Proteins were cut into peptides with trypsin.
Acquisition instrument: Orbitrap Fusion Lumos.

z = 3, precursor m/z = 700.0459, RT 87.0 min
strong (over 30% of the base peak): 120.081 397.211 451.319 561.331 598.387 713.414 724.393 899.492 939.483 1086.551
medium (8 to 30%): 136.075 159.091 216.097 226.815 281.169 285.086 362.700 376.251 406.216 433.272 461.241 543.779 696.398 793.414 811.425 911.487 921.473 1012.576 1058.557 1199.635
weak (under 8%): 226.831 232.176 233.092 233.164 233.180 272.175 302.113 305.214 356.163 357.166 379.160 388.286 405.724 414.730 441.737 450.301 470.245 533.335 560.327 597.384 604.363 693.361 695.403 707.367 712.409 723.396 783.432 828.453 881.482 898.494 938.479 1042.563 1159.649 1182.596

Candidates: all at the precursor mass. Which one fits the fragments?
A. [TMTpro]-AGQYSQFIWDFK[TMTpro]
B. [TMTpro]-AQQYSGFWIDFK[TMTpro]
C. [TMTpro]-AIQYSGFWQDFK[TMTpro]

Best fit: A

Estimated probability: 99%
What each peak is: 120.081 is imm. F; 136.075 is imm. Y; 159.091 is imm. W; 216.097 is SQ internal; 302.113 is WD internal; 305.214 is tag ion; 376.251 is b1; 379.160 is QYS internal; 433.272 is b2; 441.737 is y4-NH3(2+); 451.319 is y1; 533.335 is a3; 561.331 is b3; 598.387 is y2; 695.403 is y3-H2O; 696.398 is a4; 707.367 is b4-NH3; 713.414 is y3; 724.393 is b4; 783.432 is a5; 793.414 is b5-H2O; 811.425 is b5; 881.482 is y4-H2O; 899.492 is y4; 911.487 is a6; 921.473 is b6-H2O; 939.483 is b6; 1012.576 is y5; 1058.557 is a7; 1086.551 is b7; 1159.649 is y6; 1199.635 is b8